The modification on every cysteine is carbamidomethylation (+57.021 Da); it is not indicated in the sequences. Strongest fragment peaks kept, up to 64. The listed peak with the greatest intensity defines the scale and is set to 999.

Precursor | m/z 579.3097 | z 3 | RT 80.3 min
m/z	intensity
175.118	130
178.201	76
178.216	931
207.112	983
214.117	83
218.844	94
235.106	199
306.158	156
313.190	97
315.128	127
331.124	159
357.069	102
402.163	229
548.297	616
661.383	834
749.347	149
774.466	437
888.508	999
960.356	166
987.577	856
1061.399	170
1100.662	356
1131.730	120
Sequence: AYSDQAIVNLLK(gg)MR, secure
Modifications: a diglycine remnant of ubiquitin on K12
Molecular formula: C75H126N22O23S
Precursor error: -0.8 ppm
Explained intensity: 79%
Cleavages seen: 9 of 13
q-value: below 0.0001
Taxon: Homo sapiens
Measured neutral mass: 1734.907 Da
What each peak is:
y6	888.51
a2	207.11
y7	987.58
y4	661.38
y3	548.30
y5	774.47
y8	1100.66
int(SDQA)	402.16
b2	235.11
int(SDQ)	331.12
y2	306.16
b7	749.35
y1	175.12
int(DQA)	315.13
int(QAI)	313.19
int(VN)	214.12

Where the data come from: Sample: Homo sapiens. Recorded for this sample: strain: HEK293T; material: cells; genotype: mysterin RING finger and ATPase mutant (H4014N/K2426A/K2775A) overexpression; extract: K-ε-GG ubiquitin remnant peptide enrichment. Protease: trypsin. Fragment spectra were generated by HCD and measured on Orbitrap Fusion Lumos.